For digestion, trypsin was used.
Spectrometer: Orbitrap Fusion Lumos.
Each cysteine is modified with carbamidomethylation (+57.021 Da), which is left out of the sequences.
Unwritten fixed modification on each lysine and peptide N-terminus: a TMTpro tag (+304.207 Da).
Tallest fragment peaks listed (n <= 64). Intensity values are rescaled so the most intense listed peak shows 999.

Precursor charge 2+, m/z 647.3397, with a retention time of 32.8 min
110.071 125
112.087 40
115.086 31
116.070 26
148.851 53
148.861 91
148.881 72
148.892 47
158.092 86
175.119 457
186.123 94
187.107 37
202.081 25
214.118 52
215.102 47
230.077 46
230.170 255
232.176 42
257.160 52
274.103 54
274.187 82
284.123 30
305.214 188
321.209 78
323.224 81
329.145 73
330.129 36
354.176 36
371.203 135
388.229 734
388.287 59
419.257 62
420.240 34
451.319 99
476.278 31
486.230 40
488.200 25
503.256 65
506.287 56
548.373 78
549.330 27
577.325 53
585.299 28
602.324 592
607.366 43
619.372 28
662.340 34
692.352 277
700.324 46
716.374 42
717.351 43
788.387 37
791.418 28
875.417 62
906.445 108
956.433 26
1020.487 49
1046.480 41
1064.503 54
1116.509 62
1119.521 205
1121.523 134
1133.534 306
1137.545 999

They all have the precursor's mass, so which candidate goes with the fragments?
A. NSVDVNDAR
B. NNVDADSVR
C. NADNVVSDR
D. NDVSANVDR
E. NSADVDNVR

NSADVDNVR, listed as E.

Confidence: 0.99
Peak identities: immonium R-17 (112.087), y1-17 (158.092), y1 (175.119), int NV-28 (186.123), int DV-28 (187.107), int DN-28 (202.081), int NV (214.118), int DV (215.102), int DN (230.077), y2-17 (257.160), int SAD (274.103), y2 (274.187), intact tag (305.214), int VDN (329.145), int DVD (330.129), y3-17 (371.203), y3 (388.229), b1 (419.257), y4-17 (486.230), y4 (503.256), b2 (506.287), a3 (549.330), b3 (577.325), y5-17 (585.299), y5 (602.324), b4 (692.352), y6-17 (700.324), y6 (717.351), y7 (788.387), b5 (791.418), y8 (875.417), b6 (906.445), b7 (1020.487)